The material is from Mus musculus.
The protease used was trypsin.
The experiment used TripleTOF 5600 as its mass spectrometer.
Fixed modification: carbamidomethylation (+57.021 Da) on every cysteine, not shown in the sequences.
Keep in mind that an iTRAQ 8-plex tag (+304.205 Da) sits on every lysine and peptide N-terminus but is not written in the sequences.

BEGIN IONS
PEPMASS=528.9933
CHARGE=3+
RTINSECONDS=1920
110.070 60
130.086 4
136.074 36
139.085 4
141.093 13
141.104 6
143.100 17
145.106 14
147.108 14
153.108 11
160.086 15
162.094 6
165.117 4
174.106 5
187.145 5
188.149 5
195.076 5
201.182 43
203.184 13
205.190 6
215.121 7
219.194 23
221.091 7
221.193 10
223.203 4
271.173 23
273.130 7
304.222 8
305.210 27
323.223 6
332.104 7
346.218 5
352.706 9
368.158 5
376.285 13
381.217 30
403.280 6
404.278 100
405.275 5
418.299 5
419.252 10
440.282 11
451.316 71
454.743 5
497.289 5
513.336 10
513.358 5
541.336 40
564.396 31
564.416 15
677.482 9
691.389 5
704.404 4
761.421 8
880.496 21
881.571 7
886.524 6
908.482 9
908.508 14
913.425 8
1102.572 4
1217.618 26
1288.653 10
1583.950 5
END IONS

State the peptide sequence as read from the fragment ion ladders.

Neutral mass 1583.958 Da (precursor m/z 528.9933, 3+).

y ladder as read from the C-terminus, with water plus a proton (19.018) as the base:
y1 451.316: +432.298 = K(+304.21)
y2 564.396: +113.080 = L/I
y3 677.482: +113.086 = L/I
y5 881.571: +204.089 = a mass that would fit F + G
Delta (MH+ - last y): 703.39 = an unassigned stretch

Stepping through the b ions from the N-terminus, beginning from a proton (1.007):
b1 404.278: +403.271 = V with the terminal +304.21
b2 541.336: +137.058 = H
b3 704.404: +163.068 = Y
b4 761.421: +57.017 = G
b5 908.482: +147.061 = F
What is left from the last b ion to MH+ less water: 658.47 = an unassigned stretch

Match: VHYGFILK, calculated mass 1583.965 Da. Caveat: nothing in these steps tells L from I.

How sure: near certain
Peak labels:
- 110.070: immonium H
- 136.074: immonium Y
- 221.091: YG internal
- 271.173: b2++
- 305.210: intact tag
- 352.706: b3++
- 368.158: YGF internal
- 376.285: a1
- 381.217: b4++
- 404.278: b1
- 451.316: y1
- 454.743: b5++
- 513.336: a2
- 541.336: b2
- 564.396: y2
- 677.482: y3
- 704.404: b3
- 761.421: b4
- 880.496: a5
- 881.571: y5
- 908.482: b5